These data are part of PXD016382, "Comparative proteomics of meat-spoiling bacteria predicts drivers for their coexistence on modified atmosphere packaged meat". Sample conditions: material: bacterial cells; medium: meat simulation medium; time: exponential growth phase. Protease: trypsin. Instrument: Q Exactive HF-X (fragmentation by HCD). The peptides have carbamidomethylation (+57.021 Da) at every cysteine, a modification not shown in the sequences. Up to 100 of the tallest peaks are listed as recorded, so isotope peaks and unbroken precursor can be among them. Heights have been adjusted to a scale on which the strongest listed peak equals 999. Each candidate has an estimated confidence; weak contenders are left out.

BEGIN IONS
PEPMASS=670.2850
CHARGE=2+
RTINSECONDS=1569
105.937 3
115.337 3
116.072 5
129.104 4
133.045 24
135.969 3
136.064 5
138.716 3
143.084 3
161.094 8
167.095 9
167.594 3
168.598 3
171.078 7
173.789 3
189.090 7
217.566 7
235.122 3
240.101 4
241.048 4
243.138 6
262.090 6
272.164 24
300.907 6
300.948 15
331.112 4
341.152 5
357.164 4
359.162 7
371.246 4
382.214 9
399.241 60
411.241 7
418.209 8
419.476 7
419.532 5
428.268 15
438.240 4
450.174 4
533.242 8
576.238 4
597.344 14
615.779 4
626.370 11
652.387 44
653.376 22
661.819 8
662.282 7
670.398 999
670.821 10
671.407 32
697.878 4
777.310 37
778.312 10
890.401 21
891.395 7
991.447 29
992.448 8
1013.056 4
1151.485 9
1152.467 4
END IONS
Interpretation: STCTIDEDENR - high
Molecular formula: C50H82N16O25S | Mass error: +14.7 ppm | Stretches of unproven order: S1-T2, E9-R11
Peak labels: 133.045 = imm C(cam); 161.094 = a2; 171.078 = b2-H2O; 189.090 = b2; 331.112 = b3-H2O; 418.209 = y3; 450.174 = b4; 533.242 = y4; 576.238 = y9++; 662.282 = y5; 777.310 = y6; 778.312 = y6 M+1; 890.401 = y7; 991.447 = y8; 992.448 = y8 M+1; 1151.485 = y9